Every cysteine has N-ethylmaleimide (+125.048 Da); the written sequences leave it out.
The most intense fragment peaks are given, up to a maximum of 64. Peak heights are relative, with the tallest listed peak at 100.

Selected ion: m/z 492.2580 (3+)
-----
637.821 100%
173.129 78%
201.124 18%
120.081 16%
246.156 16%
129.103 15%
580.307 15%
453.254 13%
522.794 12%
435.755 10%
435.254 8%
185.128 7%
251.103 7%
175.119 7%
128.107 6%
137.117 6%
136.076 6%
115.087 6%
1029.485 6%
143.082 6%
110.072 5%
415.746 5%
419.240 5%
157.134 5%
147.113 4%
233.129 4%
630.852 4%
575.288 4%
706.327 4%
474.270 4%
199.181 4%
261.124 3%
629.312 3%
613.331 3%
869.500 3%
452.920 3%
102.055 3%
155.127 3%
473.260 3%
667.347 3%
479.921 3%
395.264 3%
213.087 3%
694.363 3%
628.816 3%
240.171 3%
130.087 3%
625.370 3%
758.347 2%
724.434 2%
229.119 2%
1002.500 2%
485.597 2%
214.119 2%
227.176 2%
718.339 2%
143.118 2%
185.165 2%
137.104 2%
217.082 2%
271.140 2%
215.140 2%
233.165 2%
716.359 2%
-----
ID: SIDDVDRSIVEAR (0.99)
Modifications: none
Molecular formula: C60H103N19O24
Monoisotopic mass: 1473.7423 Da
Precursor error: +6.7 ppm
Intensity explained: 55%
Backbone bonds with an ion: 9 of 12
Order not shown by the fragments: R7-I9, V10-E11
Assigned peaks:
y1 +R	175.119
y2 +A	246.156
y4 +VE	474.270
y7++ +RSI	415.746
y8++ +D	473.260
y9++ +V	522.794
y10++ +D	580.307
y11++ +D	637.821
y12++ +I	694.363
b2 +SI	201.124
y11-H2O++	628.816
y11-NH3++	629.312
a2	173.129
internal-ID	229.119
immonium E	102.055

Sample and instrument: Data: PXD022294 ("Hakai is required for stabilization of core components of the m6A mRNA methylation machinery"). organism=Drosophila melanogaster. Sample conditions: strain: S2R+; material: cells; silac mix: Hakai knockdown (heavy) vs lacZ control knockdown (light), forward. Proteolytic enzyme: trypsin. Which instrument and fragmentation? Q Exactive Plus and HCD.